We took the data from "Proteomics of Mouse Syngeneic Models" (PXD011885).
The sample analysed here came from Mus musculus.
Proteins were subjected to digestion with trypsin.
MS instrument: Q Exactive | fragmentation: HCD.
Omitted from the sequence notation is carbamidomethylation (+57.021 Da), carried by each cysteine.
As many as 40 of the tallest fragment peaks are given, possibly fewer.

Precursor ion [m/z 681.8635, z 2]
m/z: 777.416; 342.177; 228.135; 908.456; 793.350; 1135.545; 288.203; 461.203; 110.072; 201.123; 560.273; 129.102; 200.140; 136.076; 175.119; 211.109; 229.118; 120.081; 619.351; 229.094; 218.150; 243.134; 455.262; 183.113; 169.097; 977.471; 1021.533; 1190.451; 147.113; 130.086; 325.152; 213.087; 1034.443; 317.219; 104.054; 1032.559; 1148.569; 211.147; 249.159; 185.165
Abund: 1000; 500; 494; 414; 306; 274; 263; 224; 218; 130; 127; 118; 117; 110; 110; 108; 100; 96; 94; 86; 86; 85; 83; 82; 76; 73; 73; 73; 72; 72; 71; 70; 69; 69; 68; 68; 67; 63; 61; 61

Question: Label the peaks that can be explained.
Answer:
147.113 y1 +K
218.150 y2 +A
317.219 y3 +V
777.416 y7
908.456 y8 +M
1021.533 y9 +L
228.135 b2 +IN
342.177 b3 +N
455.262 b4 +L
129.102 y1-H2O
130.086 y1-NH3
201.123 y2-NH3
211.109 b2-NH3
325.152 b3-NH3
200.140 a2
169.097 int(PA)
229.094 int(NN)
229.118 int(EV)
461.203 int(PAYE)
560.273 int(PAYEV)
104.054 imm M
136.076 imm Y

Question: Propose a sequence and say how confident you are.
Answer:
#1 INNLMPAYEVAK - almost certain

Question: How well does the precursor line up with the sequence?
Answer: The expected m/z is 681.8579, making the error +8.2 ppm.

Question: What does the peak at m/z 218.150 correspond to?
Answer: The identity of the m/z 218.150 peak is y2: the last 2 residues (AK), charge 1+.

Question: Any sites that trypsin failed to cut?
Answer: Count: 0.